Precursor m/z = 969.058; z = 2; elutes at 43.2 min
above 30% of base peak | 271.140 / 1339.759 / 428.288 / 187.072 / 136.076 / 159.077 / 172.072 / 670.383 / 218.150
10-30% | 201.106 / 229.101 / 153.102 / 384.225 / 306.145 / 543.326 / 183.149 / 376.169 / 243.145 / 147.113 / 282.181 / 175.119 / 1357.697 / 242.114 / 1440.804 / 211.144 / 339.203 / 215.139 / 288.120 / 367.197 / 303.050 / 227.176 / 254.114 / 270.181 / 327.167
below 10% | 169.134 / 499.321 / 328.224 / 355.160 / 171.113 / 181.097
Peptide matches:
1. NGVLLTPPTTSSILPGITR - 90%
Modified residues: none
Bonds covered: 7 of 18
Source protein: Branched-chain-amino-acid aminotransferase (ilvE, A0A191W0H2)
Protein positions: 205-223
Organism: Vibrio anguillarum
Precursor neutral mass: 1936.101 Da
Residues the ladder does not order: N1-G2, P7-L14, P15-T18
Assignments: 175.119 -> y1 | 543.326 -> y5 | 1339.759 -> y13 | 670.383 -> y13^2 | 1440.804 -> y14 | 172.072 -> b2 | 271.140 -> b3 | 384.225 -> b4 | 254.114 -> b3-17 | 367.197 -> b4-17 | 243.145 -> a3 | 270.181 -> internal-GVL | 328.224 -> internal-LLT

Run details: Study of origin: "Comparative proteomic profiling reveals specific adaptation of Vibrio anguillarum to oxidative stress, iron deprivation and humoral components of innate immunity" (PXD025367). Sample organism: Vibrio anguillarum. Enzyme: trypsin. Fragment spectra were generated by HCD and measured on Q Exactive.